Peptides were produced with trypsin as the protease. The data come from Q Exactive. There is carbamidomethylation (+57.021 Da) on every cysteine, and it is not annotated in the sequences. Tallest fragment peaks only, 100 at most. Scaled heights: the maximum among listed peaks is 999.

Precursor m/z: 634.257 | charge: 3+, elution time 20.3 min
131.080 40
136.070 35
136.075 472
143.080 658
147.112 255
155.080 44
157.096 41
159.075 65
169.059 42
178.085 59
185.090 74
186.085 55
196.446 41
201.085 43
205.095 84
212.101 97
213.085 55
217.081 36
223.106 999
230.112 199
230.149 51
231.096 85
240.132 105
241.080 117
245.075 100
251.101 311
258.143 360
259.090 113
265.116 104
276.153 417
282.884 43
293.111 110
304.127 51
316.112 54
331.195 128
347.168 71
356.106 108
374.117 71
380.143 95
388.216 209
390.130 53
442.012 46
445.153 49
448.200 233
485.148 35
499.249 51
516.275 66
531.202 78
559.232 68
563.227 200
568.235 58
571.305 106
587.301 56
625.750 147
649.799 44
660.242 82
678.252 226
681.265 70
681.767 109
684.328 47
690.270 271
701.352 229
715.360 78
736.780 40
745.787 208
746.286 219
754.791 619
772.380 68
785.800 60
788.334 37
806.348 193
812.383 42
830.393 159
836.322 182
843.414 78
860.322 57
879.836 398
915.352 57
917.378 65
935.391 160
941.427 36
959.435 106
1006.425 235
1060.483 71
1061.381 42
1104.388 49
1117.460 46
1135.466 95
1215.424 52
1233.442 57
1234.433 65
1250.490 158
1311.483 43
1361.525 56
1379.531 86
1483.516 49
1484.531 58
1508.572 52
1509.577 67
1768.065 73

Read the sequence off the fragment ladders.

The uncharged mass of the precursor at m/z 634.257 (3+) is 1899.749 Da.

y fragments, read from the C-terminus, starting with one water and one proton (19.018):
y1 147.112: +128.094 = K
y2 276.153: +129.041 = E
y4 448.200: +172.047 = a gap that fits D + G (order open)
y5 563.227: +115.027 = D
y6 678.252: +115.025 = D
y7 806.348: +128.096 = K
y8 935.391: +129.043 = E
y9 1006.425: +71.034 = A
y10 1135.466: +129.041 = E
y11 1250.490: +115.024 = D
y12 1379.531: +129.041 = E
y13 1508.572: +129.041 = E
From the last y ion to the whole peptide (MH+): 392.18 = a gap, not read here

The b ladder begins at 1.007 (a proton) and is read from the N-terminus:
b2 143.080: +142.073 = a gap consistent with A + A
b3 230.112: +87.032 = S

Across the two ladders, b 230.112 to the complement of y 1508.572: 163.08 = Y

Together the steps give {142.073}SYEEDEAEKDD{172.047}EK, with each open stretch written as its mass.

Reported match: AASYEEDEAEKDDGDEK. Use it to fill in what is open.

AA weighs 142.074, for the gap of 142.073.
GD weighs 172.048, for the gap of 172.047.
Peptide mass: 1899.749 Da (calculated).

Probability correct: 99%
Ion assignments:
131.080  internal AS-CO
136.075  Y immonium
143.080  b(2)
147.112  y(1)
159.075  internal AS
201.085  internal EA
212.101  b(3)-H2O
217.081  internal ED-CO
223.106  internal SY-CO
230.112  b(3)
231.096  internal EE-CO
241.080  internal EE-H2O
245.075  internal ED
251.101  internal SY
258.143  y(2)-H2O
259.090  internal EE
265.116  internal YE-CO
276.153  y(2)
293.111  internal YE
316.112  internal DEA
356.106  internal EED-H2O
374.117  internal EED
380.143  internal SYE
445.153  internal EDEA
448.200  y(4)
559.232  y(10)-H2O(2+)
563.227  y(5)
568.235  y(10)(2+)
625.750  y(11)(2+)
660.242  y(6)-H2O
678.252  y(6)
681.265  y(12)-H2O(2+)
681.767  y(12)-H2O(2+) 13C
690.270  y(12)(2+)
745.787  y(13)-H2O(2+)
746.286  y(13)-H2O(2+) 13C
754.791  y(13)(2+)
788.334  y(7)-H2O
806.348  y(7)
836.322  y(14)(2+)
879.836  y(15)(2+)
915.352  y(16)(2+)
917.378  y(8)-H2O
935.391  y(8)
1006.425  y(9)
1117.460  y(10)-H2O
1135.466  y(10)
1250.490  y(11)
1361.525  y(12)-H2O
1379.531  y(12)
1508.572  y(13)
1509.577  y(13) 13C
Likely interfering peptide: TKEEVQGATEEGQQGPSK, 3+, precursor 634.97. Ions: b(2) 230.149, y(3) 331.195, y(4) 388.216, y(5) 516.275, b(5) 587.301, y(7) 701.352, b(6) 715.360, b(7) 772.380, y(8) 830.393, b(8) 843.414, y(9) 959.435, y(10) 1060.483